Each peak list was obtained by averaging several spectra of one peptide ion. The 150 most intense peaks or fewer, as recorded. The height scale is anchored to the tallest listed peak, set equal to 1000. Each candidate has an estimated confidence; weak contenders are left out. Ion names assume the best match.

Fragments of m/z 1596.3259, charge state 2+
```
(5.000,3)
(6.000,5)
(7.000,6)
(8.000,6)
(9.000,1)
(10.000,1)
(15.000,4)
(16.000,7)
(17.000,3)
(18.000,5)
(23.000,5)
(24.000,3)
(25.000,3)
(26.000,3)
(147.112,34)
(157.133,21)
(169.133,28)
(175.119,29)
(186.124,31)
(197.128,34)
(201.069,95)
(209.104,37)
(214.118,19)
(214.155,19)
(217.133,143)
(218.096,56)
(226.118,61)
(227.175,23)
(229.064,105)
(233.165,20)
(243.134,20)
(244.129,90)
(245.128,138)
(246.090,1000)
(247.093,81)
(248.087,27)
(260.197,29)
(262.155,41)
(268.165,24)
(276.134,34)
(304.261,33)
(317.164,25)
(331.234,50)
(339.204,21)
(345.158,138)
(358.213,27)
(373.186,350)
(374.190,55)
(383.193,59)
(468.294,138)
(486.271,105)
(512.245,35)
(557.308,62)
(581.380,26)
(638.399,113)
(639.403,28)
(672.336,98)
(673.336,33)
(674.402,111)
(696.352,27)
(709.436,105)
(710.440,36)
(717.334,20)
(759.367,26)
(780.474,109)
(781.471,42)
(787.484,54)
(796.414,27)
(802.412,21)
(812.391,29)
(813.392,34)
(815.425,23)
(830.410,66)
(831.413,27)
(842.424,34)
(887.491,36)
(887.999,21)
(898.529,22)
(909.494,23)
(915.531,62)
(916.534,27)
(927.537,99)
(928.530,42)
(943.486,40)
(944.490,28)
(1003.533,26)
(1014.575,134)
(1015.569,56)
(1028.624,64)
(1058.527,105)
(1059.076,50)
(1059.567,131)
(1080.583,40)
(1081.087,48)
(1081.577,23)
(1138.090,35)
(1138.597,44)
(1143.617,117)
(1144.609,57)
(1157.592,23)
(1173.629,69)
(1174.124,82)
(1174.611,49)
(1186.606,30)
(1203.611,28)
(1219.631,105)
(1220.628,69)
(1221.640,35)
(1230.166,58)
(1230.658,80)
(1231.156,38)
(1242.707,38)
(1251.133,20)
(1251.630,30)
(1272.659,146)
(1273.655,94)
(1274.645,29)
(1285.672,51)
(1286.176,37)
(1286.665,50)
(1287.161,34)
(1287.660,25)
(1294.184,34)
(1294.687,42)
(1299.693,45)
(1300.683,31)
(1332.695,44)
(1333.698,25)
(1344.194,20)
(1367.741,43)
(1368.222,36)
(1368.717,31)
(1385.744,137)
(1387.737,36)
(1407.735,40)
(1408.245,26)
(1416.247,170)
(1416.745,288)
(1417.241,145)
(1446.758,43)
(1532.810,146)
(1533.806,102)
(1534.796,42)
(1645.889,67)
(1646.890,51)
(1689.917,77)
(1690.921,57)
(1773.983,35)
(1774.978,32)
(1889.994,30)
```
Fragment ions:
147.11 → y1 +K
260.20 → y2 +L
331.23 → y3 +A
468.29 → y4 +H
581.38 → y5 +L
638.40 → y6 +G
709.44 → y7 +A
780.47 → y8 +A
927.54 → y9 +F
1014.58 → y10 +S
1143.62 → y11 +E
1272.66 → y12 +E
1385.74 → y13 +L
1532.81 → y14 +F
1645.89 → y15 +L
1773.98 → y16 +K
887.49 → y16^2+
1080.58 → y20^2+
1138.09 → y21^2+ +D
1173.63 → y22^2+ +A
1230.17 → y23^2+ +L
1294.18 → y24^2+ +Q
1367.74 → y25^2+ +F
1416.25 → y26^2+ +P
830.41 → b15^2+
1407.74 → y26-NH3^2+
373.19 → internal PFQ
486.27 → internal PFQL
557.31 → internal PFQLA
672.34 → internal PFQLAD
374.19 → internal PFQ M+1
639.40 → y6 M+1
673.34 → internal PFQLAD M+1
710.44 → y7 M+1
781.47 → y8 M+1
888.00 → y16^2+ M+1
928.53 → y9 M+1
1015.57 → y10 M+1
1081.09 → y20^2+ M+1
1081.58 → y20^2+ M+2
1138.60 → y21^2+ M+1
1144.61 → y11 M+1
1174.12 → y22^2+ M+1
1174.61 → y22^2+ M+2
1230.66 → y23^2+ M+1
1231.16 → y23^2+ M+2
1273.66 → y12 M+1
1274.65 → y12 M+2
1294.69 → y24^2+ M+1
1368.22 → y25^2+ M+1
1368.72 → y25^2+ M+2
1408.25 → y26-NH3^2+ M+1
1416.75 → y26^2+ M+1
1417.24 → y26^2+ M+2
1533.81 → y14 M+1
1534.80 → y14 M+2
1646.89 → y15 M+1
1774.98 → y16 M+1
Possible peptides:
1. M(ox)NVPFQLADSALDKLFLEESFAAGLHALK - uncertain
2. MNVP(ox)FQLADSALDKLFLEESFAAGLHALK - uncertain

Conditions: Sample source (organism): Escherichia coli. Fragmentation by HCD.